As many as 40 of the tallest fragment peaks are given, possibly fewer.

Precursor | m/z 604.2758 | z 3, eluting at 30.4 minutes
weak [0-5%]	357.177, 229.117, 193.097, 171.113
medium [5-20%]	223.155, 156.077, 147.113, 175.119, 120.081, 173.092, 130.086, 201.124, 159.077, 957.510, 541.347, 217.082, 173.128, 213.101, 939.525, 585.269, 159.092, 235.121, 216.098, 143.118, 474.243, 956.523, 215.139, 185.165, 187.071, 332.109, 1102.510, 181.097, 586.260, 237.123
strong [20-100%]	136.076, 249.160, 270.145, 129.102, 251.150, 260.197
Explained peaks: 147.113 -> y1 +K, 260.197 -> y2 +L, 1102.510 -> y9, 129.102 -> y1-H2O, 130.086 -> y1-NH3, 249.160 -> a2, 332.109 -> int. TDD, 136.076 -> imm. Y
Peptide matches:
- YITDDTPHQSYDDLK | tentative
Observed mass: 1809.806 Da

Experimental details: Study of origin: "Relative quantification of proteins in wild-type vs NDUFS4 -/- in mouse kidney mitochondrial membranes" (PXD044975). The material is from Mus musculus. Sample details: material: kidney mitochondrial membranes; genotype: wild type; health: healthy; time: age 4-5 weeks. For digestion, trypsin was used. Fragmentation was carried out by HCD, with Q Exactive HF as the instrument.